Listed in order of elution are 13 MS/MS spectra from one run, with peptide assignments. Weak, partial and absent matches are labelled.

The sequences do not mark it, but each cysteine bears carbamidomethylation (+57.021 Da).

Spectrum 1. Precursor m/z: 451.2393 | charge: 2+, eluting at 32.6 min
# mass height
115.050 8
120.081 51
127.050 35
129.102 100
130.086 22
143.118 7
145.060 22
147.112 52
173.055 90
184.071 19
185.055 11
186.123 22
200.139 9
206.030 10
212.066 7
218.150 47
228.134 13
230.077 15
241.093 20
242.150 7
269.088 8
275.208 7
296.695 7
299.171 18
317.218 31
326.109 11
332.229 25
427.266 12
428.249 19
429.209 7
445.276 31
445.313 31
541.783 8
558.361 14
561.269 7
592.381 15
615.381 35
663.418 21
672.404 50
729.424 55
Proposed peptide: GN[Deamidated]GGGIQVAK, good
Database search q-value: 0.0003
Order not shown by the fragments: G1-N2
Assignments:
  115.050 int GG
  129.102 y1-H2O
  130.086 y1-NH3
  145.060 a2
  147.112 y1
  173.055 b2
  200.139 y2-H2O
  212.066 b3-H2O
  218.150 y2
  228.134 int QV
  230.077 b3
  242.150 int IQ
  269.088 b4-H2O
  299.171 int GIQ
  317.218 y3
  326.109 b5-H2O
  427.266 y4-H2O
  428.249 y4-NH3
  445.276 y4
  558.361 y5
  615.381 y6
  672.404 y7
  729.424 y8

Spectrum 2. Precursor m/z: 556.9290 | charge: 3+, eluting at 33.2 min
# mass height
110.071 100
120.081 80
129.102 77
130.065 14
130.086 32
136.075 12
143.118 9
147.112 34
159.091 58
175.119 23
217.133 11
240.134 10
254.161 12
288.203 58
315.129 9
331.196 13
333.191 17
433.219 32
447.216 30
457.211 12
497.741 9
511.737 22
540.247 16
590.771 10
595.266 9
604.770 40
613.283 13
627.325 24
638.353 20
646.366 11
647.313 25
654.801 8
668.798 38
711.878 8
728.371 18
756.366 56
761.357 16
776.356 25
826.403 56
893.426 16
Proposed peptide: FPRPEEHEGEQWK, firm
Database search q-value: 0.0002
Taxon: Glycine max
Termini: one end was not made by the enzyme
Order not shown by the fragments: P2-E5
Assignments:
  110.071 imm. H
  120.081 imm. F
  129.102 y1-H2O
  130.086 y1-NH3
  147.112 y1
  159.091 imm. W
  217.133 a2
  254.161 int PR
  315.129 int GEQ
  333.191 y2
  447.216 b7^2+
  457.211 y7^2+
  511.737 b8^2+
  540.247 b9^2+
  604.770 b10^2+
  627.325 b5
  647.313 y5
  668.798 b11^2+
  728.371 a6
  756.366 b6
  761.357 y12^2+
  776.356 y6
  893.426 b7

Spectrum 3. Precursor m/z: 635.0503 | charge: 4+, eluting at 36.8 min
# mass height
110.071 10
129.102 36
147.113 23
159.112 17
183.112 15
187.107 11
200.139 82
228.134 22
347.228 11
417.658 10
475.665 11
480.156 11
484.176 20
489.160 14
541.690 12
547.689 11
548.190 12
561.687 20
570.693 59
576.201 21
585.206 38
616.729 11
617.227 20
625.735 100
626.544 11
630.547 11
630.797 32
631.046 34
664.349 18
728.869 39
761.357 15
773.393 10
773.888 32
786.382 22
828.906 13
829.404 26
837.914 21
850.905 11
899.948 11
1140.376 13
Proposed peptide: QQHGEKEEDEGEQPRPFPFPR, tentative
Assignments:
  110.071 imm. H
  630.547 parent-H2O^4+
  630.797 parent-NH3^4+
  631.046 parent-NH3^4+ iso1
  664.349 y11^2+
  728.869 y12^2+
  786.382 y13^2+
  850.905 y14^2+

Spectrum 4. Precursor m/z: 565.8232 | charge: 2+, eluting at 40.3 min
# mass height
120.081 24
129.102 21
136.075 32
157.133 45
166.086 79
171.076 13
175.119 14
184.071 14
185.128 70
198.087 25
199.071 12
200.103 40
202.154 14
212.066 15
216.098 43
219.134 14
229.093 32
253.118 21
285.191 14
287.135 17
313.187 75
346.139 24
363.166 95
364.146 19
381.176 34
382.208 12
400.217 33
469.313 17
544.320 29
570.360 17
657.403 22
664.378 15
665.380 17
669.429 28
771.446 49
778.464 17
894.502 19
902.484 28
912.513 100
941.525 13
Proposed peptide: KQIVTVEGGLS, fair
Assignments:
  219.134 y2
  469.313 b4
  570.360 b5
  669.429 b6
  894.502 b9-H2O
  912.513 b9

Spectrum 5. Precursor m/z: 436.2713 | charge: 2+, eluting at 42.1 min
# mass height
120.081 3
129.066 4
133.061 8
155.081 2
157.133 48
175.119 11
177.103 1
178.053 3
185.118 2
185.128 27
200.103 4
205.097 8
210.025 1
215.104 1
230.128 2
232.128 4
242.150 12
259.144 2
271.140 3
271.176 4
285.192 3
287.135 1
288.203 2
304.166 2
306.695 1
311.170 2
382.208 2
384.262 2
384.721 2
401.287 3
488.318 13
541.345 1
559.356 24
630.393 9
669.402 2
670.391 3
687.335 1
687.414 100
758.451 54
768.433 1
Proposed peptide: LAGAASLLR, firm
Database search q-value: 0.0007
Termini: one end was not made by the enzyme
Order not shown by the fragments: none
Assignments:
  129.066 int AG
  157.133 a2
  175.119 y1
  185.128 b2
  200.103 int AGA
  242.150 b3
  271.140 int AGAA
  271.176 y2-NH3
  287.135 int GAAS
  288.203 y2
  306.695 y6-H2O^2+
  384.262 y3-NH3
  401.287 y3
  488.318 y4
  541.345 y5-H2O
  559.356 y5
  630.393 y6
  669.402 y7-H2O
  670.391 y7-NH3
  687.414 y7
  758.451 y8

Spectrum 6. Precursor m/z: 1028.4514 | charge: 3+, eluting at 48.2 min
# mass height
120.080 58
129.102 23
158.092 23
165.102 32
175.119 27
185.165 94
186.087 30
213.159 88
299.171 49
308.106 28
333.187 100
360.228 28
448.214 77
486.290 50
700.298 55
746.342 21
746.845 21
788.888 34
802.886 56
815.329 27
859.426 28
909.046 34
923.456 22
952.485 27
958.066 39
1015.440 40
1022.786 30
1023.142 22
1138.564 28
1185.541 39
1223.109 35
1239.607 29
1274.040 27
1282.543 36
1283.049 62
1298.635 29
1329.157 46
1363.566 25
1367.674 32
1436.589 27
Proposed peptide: LVFCPQQAEDDKCGDIGISIDHDDGTR and a sodium ion in place of a proton (+21.982 Da), position not fixed by the fragments, tentative
Assignments:
  120.080 imm. F
  158.092 y1-NH3
  175.119 y1
  185.165 a2
  213.159 b2
  308.106 int FC
  333.187 y3
  360.228 b3
  448.214 y4
  700.298 y6
  815.329 y7
  1015.440 y9
  1022.786 parent-NH3^3+
  1185.541 y11
  1274.040 y23-NH3^2+
  1282.543 y23^2+
  1283.049 y23^2+ iso1
  1298.635 y12
  1436.589 b12-NH3

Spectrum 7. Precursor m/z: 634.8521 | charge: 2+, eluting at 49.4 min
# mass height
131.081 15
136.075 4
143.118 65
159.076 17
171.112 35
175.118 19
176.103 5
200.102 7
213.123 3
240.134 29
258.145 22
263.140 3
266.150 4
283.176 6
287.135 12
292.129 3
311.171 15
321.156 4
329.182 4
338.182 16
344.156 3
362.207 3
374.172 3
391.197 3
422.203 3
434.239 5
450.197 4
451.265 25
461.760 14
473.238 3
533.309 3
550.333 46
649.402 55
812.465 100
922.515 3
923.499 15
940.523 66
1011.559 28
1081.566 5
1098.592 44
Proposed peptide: GLSAQYVVLYR, firm
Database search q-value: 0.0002
Termini: one end was not made by the enzyme
Order not shown by the fragments: G1-L2
Assignments:
  131.081 int SA-CO
  136.075 imm. Y
  143.118 a2
  159.076 int SA
  171.112 b2
  175.118 y1
  200.102 int AQ
  240.134 b3-H2O
  258.145 b3
  263.140 int YV
  287.135 int SAQ
  292.129 int QY
  311.171 b4-H2O
  321.156 y2-NH3
  329.182 b4
  338.182 y2
  362.207 int YVV
  391.197 int QYV
  434.239 y3-NH3
  450.197 int SAQY
  451.265 y3
  533.309 y4-NH3
  550.333 y4
  649.402 y5
  812.465 y6
  923.499 y7-NH3
  940.523 y7
  1011.559 y8
  1081.566 y9-NH3
  1098.592 y9

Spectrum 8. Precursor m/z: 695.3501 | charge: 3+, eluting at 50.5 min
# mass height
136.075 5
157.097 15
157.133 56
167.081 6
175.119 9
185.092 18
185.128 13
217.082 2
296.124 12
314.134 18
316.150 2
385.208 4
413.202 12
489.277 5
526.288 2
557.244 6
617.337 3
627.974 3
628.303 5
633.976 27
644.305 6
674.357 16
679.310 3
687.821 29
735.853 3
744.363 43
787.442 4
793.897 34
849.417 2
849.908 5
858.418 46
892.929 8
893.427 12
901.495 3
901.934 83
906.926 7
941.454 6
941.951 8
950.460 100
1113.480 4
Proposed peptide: unassigned

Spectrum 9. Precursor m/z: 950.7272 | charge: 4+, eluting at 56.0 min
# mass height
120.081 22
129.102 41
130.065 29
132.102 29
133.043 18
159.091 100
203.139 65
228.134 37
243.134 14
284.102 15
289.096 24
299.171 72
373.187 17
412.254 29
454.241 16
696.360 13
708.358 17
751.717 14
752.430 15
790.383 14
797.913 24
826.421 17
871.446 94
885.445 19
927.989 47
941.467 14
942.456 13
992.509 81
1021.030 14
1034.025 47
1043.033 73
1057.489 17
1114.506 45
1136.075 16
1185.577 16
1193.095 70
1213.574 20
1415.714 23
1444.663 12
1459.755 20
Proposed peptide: LNALKPDNRIESEGGFIETWNPNNKPFQCAGVAL, good
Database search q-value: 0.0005
Termini: one end was not made by the enzyme
Order not shown by the fragments: L1-N2, K5-D7, N8-G15, P22-V32
Assignments:
  120.081 imm. F
  132.102 y1
  133.043 imm. C(cam)
  159.091 imm. W
  203.139 y2
  228.134 b2
  243.134 int IE
  289.096 int QC
  299.171 b3
  373.187 int PFQ
  412.254 b4
  454.241 int PNNK
  708.358 y13^2+
  752.430 b7
  797.913 b15^2+
  871.446 b16^2+
  927.989 b17^2+
  992.509 b18^2+
  1034.025 b19-H2O^2+
  1043.033 b19^2+
  1136.075 b20^2+
  1193.095 b21^2+
  1415.714 y13

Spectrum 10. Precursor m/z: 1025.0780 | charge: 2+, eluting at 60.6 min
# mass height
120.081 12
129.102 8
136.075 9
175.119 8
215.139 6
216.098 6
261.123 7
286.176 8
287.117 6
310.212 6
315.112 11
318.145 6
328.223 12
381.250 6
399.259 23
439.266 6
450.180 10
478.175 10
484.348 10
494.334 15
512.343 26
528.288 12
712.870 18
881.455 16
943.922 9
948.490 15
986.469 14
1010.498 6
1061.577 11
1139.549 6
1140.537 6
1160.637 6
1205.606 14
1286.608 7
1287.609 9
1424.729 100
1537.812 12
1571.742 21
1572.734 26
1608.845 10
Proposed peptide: LITLAIPVNKPGRFESFF, good
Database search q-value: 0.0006
Termini: one end was not made by the enzyme
Order not shown by the fragments: L1-T3, P7-K10, P11-F18
Assignments:
  120.081 imm. F
  215.139 int IT
  286.176 int TLA
  310.212 b3-H2O
  328.223 b3
  381.250 int AIPV
  399.259 int ITLA
  439.266 int PVNK
  484.348 a5
  494.334 b5-H2O
  512.343 b5
  712.870 y12^2+
  986.469 y8
  1424.729 y12
  1537.812 y13
  1608.845 y14

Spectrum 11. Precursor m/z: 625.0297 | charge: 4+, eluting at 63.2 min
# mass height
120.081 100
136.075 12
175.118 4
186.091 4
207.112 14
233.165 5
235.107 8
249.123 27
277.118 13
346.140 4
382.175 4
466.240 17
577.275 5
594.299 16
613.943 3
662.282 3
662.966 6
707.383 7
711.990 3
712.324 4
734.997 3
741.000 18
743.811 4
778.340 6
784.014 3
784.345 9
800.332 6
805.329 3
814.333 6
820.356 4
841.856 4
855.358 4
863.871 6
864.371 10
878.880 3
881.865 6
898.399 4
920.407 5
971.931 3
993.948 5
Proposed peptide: FESFFLSSTEAQQSYLQGFSR, carrying a calcium ion in place of two protons (+37.947 Da) at an undetermined site, tentative
Assignments:
  120.081 imm. F
  136.075 imm. Y
  175.118 y1
  207.112 int SF-CO
  235.107 int SF
  249.123 a2
  277.118 b2
  346.140 b3-H2O
  382.175 int SFF
  466.240 y4
  577.275 y5-NH3
  594.299 y5
  707.383 y6
  820.356 y14^2+
  855.358 y15-NH3^2+
  863.871 y15^2+
  864.371 y15^2+ iso1
  920.407 y16^2+
  993.948 y17^2+

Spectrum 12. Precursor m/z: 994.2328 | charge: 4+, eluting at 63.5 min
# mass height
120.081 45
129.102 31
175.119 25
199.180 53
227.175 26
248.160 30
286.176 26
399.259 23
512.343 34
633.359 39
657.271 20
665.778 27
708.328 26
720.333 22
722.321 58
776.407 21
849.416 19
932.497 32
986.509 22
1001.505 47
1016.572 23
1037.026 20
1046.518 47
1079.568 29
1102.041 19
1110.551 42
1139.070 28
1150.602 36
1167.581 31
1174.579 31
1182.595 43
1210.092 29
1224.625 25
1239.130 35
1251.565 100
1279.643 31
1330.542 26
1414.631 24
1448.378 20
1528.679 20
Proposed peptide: GKQQEEENEGSNILSGFAPEFLK[Hex]EAFGVNM[Oxidation]QIVR, tentative
Assignments:
  120.081 imm. F
  175.119 y1
  657.271 b12-NH3^2+
  665.778 b12^2+
  722.321 b13^2+
  776.407 y6
  932.497 y8
  1079.568 y9
  1150.602 y10
  1279.643 y11
  1330.542 b12

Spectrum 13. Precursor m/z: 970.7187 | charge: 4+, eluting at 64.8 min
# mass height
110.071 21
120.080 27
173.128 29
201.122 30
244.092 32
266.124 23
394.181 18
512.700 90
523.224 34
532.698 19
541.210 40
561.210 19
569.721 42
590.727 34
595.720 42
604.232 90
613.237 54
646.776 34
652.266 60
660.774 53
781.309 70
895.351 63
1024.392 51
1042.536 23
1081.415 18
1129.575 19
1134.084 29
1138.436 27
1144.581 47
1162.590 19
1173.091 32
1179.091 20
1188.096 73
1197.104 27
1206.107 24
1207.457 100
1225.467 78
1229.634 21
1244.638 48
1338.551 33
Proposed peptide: HQQEEENEGGSILSGFTLEFLEHAFSVDK[Hex]QIAK, speculative
Assignments:
  110.071 imm. H
  120.080 imm. F
  201.122 y2-NH3
  244.092 int EN
  266.124 b2
  394.181 b3
  512.700 b8^2+
  523.224 b4
  532.698 b9-NH3^2+
  541.210 b9^2+
  561.210 b10-NH3^2+
  569.721 b10^2+
  604.232 b11-H2O^2+
  613.237 b11^2+
  652.266 b5
  660.774 b12-H2O^2+
  781.309 b6
  895.351 b7
  1024.392 b8
  1081.415 b9
  1134.084 y18-H2O^2+
  1138.436 b10
  1162.590 y19-H2O^2+
  1206.107 y20-H2O^2+
  1207.457 b11-H2O
  1225.467 b11
  1338.551 b12

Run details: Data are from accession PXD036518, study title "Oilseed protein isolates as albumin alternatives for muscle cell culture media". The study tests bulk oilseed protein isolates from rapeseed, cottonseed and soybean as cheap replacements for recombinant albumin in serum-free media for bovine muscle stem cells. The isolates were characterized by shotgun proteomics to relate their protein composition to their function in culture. Sample details: organism: Glycine max; material: soybean protein isolate; extract: alkaline extraction, acid precipitation, soluble at pH 7.2, ultrafiltration 3 kDa. For digestion, trypsin was used. Which instrument and fragmentation? Orbitrap Exploris 480 and HCD.